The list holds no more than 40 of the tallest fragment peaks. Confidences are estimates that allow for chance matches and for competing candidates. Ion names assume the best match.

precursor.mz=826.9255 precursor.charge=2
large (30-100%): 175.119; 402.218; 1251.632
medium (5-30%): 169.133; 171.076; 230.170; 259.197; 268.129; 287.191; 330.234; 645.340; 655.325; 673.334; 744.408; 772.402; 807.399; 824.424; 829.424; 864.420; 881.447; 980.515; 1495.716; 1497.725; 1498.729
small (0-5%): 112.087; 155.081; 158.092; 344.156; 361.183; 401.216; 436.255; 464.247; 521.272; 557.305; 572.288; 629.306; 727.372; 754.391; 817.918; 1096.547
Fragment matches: 112.087 [immonium R-NH3] | 155.081 [internal GP] | 158.092 [y(1)-NH3] | 171.076 [internal P[+15.9949]G] | 175.119 [y(1)] | 230.170 [cleaved tag] | 259.197 [a(1)] | 268.129 [internal GPP[+15.9949]] | 287.191 [b(1)] | 344.156 [y(3)-NH3] | 361.183 [y(3)] | 402.218 [b(2)] | 464.247 [internal PP[+15.9949]GPV] | 521.272 [internal PP[+15.9949]GPVG] | 557.305 [y(5)] | 572.288 [b(4)] | 645.340 [a(5)] | 655.325 [b(5)-H2O] | 673.334 [b(5)] | 727.372 [y(7)] | 744.408 [a(6)] | 754.391 [b(6)-H2O] | 772.402 [b(6)] | 807.399 [y(8)-NH3] | 817.918 [parent-H2O 2+] | 824.424 [y(8)] | 829.424 [b(7)] | 864.420 [y(9)-NH3] | 881.447 [y(9)] | 980.515 [y(10)] | 1096.547 [b(10)] | 1251.632 [y(13)]
Best match: [+229.1629]-GDP[+15.9949]GTVGPP[+15.9949]GPVGER (prob. 75%)
Measured neutral mass: 1651.836 Da

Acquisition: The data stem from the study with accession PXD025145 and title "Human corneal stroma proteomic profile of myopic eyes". Sampled organism(s): Homo sapiens. The sample: run type: fraction series; material: corneal stroma tissue (surgical lenticule); clinical group: myopia; tmt channels: low myopia (3 pools) and high myopia (3 pools); fraction: fraction 2. The digest was prepared with trypsin. Spectra were recorded on Q Exactive using HCD fragmentation.